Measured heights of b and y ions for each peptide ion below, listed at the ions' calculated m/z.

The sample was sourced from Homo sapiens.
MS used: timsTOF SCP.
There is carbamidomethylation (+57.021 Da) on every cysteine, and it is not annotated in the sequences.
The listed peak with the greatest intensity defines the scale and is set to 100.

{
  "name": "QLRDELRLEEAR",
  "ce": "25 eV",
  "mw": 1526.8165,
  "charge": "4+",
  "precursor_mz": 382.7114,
  "msms": {"246.156": [27, "y2"], "375.199": [27, "y3"], "378.206": [85, "b6^2"], "387.217": [41, "y6^2"], "398.251": [35, "b3"], "443.759": [100, "y7^2"], "504.241": [40, "y4"], "508.280": [44, "y8^2"], "513.278": [37, "b4"], "565.794": [57, "y9^2"], "617.325": [55, "y5"], "642.321": [47, "b5"], "677.360": [24, "b11^2"], "755.405": [28, "b6"], "1353.712": [4, "b11"]}
}

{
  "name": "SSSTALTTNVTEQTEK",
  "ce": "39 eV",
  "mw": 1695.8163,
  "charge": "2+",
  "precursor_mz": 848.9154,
  "msms": {"276.155": [48, "y2"], "363.151": [44, "b4"], "377.203": [45, "y3"], "434.188": [89, "b5"], "505.262": [54, "y4"], "547.272": [44, "b6"], "634.304": [100, "y5"], "648.320": [99, "b7"], "735.352": [54, "y6"], "749.368": [28, "b8"], "834.420": [33, "y7"], "863.411": [60, "b9"], "948.463": [38, "y8"], "962.479": [12, "b10"], "1049.511": [21, "y9"], "1150.559": [47, "y10"], "1192.569": [6, "b12"], "1263.643": [20, "y11"], "1320.628": [25, "b13"]}
}

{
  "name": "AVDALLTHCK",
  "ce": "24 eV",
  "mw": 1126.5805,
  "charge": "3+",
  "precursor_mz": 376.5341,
  "msms": {"307.143": [78, "y2"], "444.202": [73, "y3"], "545.250": [63, "y4"], "658.334": [100, "y5"], "771.418": [82, "y6"], "842.455": [29, "y7"]}
}

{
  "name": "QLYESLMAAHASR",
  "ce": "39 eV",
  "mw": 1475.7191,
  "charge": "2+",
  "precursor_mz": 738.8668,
  "msms": {"262.151": [100, "y2"], "333.188": [81, "y3"], "405.213": [69, "b3"], "470.247": [70, "y4"], "541.284": [44, "y5"], "612.321": [48, "y6"], "734.372": [32, "b6"], "743.362": [57, "y7"], "856.446": [39, "y8"], "943.478": [68, "y9"], "1072.520": [40, "y10"], "1235.584": [66, "y11"]}
}

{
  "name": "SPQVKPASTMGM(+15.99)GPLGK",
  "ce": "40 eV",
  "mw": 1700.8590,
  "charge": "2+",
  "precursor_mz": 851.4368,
  "msms": {"313.151": [100, "b3"], "412.219": [58, "b4"], "471.293": [26, "y5"], "540.314": [54, "b5"], "675.349": [32, "y7"], "795.436": [56, "b8"], "1162.559": [25, "y12"], "1288.602": [22, "b13"], "1389.723": [26, "y14"]}
}

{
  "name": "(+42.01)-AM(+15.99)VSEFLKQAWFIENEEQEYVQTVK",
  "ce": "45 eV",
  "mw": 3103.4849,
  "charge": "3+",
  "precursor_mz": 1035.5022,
  "msms": {"261.090": [7, "b2"], "347.229": [91, "y3"], "574.356": [88, "y5"], "582.292": [100, "b10^2"], "723.302": [74, "b6"], "737.419": [66, "y6"], "748.866": [75, "b12^2"], "836.386": [45, "b7"], "878.425": [63, "y14^2"], "1092.539": [36, "b9"], "1252.606": [45, "y10"]}
}

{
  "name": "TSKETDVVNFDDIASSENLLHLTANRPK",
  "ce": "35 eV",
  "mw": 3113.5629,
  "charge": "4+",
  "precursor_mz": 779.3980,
  "msms": {"487.743": [81, "b9^2"], "547.272": [14, "b5"], "561.277": [100, "b10^2"], "585.347": [74, "y5"], "618.791": [49, "b11^2"], "662.299": [58, "b6"], "686.394": [69, "y6"], "703.399": [16, "y12^2"], "761.368": [61, "b7"], "790.431": [92, "y14^2"], "799.478": [46, "y7"], "825.950": [82, "y15^2"], "860.436": [38, "b8"], "882.492": [100, "y16^2"], "936.537": [29, "y8"], "974.479": [97, "b9"], "997.519": [50, "y18^2"], "1071.053": [50, "y19^2"], "1128.074": [49, "y20^2"], "1236.574": [37, "b11"], "1405.791": [27, "y12"]}
}

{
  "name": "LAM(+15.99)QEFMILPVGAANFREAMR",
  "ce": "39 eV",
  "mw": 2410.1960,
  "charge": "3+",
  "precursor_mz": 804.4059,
  "msms": {"460.222": [40, "b4"], "659.838": [100, "y12^2"], "716.380": [74, "y13^2"], "772.922": [35, "y14^2"], "867.374": [29, "b7"], "911.976": [72, "y16^2"], "976.498": [40, "y17^2"], "980.458": [13, "b8"], "1040.527": [62, "y18^2"]}
}

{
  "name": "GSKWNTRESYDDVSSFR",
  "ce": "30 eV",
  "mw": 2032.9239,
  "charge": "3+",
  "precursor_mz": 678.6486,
  "msms": {"322.187": [67, "y2"], "459.235": [67, "b4"], "595.320": [79, "y5"], "662.799": [92, "b11^2"], "720.313": [100, "b12^2"], "825.374": [64, "y7"]}
}

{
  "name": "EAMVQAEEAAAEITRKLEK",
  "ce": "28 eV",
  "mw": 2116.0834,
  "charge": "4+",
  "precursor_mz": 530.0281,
  "msms": {"276.155": [33, "y2"], "332.127": [67, "b3"], "389.239": [41, "y3"], "431.196": [35, "b4"], "444.287": [47, "y7^2"], "508.809": [56, "y8^2"], "517.334": [11, "y4"], "544.327": [100, "y9^2"], "559.254": [23, "b5"], "579.846": [62, "y10^2"], "615.364": [83, "y11^2"], "630.292": [32, "b6"], "673.436": [21, "y5"], "679.886": [63, "y12^2"], "744.407": [41, "y13^2"], "759.334": [34, "b7"], "774.483": [35, "y6"], "779.925": [53, "y14^2"], "843.955": [40, "y15^2"], "887.567": [42, "y7"], "888.377": [24, "b8"], "1016.610": [26, "y8"], "1087.647": [30, "y9"], "1158.684": [14, "y10"]}
}

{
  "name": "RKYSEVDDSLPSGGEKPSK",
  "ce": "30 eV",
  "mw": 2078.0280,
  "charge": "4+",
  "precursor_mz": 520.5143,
  "msms": {"331.198": [48, "y3"], "382.208": [62, "b6^2"], "395.209": [79, "y8^2"], "439.722": [52, "b7^2"], "443.735": [100, "y9^2"], "459.293": [22, "y4"], "500.277": [67, "y10^2"], "540.751": [48, "b9^2"], "645.357": [67, "y6"], "664.341": [64, "b5"], "702.378": [37, "y7"], "763.410": [17, "b6"], "789.410": [51, "y8"], "878.437": [17, "b7"], "886.463": [38, "y9"], "993.464": [44, "b8"], "1080.496": [29, "b9"]}
}

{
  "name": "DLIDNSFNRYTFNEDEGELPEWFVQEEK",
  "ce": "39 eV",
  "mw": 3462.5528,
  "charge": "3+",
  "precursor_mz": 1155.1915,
  "msms": {"276.155": [5, "y2"], "405.198": [61, "y3"], "457.229": [35, "b4"], "533.257": [84, "y4"], "596.288": [89, "y9^2"], "619.794": [100, "b10^2"], "632.325": [44, "y5"], "652.830": [46, "y10^2"], "658.304": [20, "b6"], "717.351": [63, "y11^2"], "745.862": [64, "y12^2"], "779.393": [51, "y6"], "800.873": [65, "b13^2"], "805.373": [5, "b7"], "810.383": [76, "y13^2"], "865.394": [11, "b14^2"], "867.896": [49, "y14^2"], "919.416": [32, "b8"], "922.908": [46, "b15^2"], "932.418": [29, "y15^2"], "965.473": [15, "y7"], "987.429": [58, "b16^2"], "989.439": [58, "y16^2"], "1015.940": [69, "b17^2"], "1080.461": [58, "b18^2"], "1094.515": [29, "y8"], "1137.003": [49, "b19^2"], "1185.530": [44, "b20^2"], "1191.568": [36, "y9"], "1195.029": [50, "y19^2"], "1238.580": [25, "b10"], "1250.051": [24, "b21^2"], "1304.652": [52, "y10"], "1343.091": [19, "b22^2"], "1486.696": [28, "b12"], "1659.231": [67, "b27^2"]}
}

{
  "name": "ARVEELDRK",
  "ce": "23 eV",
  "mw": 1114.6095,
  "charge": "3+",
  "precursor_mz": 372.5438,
  "msms": {"228.146": [18, "b2"], "266.166": [3, "y4^2"], "303.214": [41, "y2"], "327.214": [20, "b3"], "418.241": [62, "y3"], "456.257": [32, "b4"], "485.259": [26, "b8^2"], "522.793": [20, "y8^2"], "531.325": [100, "y4"], "585.299": [31, "b5"], "660.367": [12, "y5"], "698.383": [12, "b6"], "789.410": [26, "y6"], "813.410": [11, "b7"], "888.479": [10, "y7"]}
}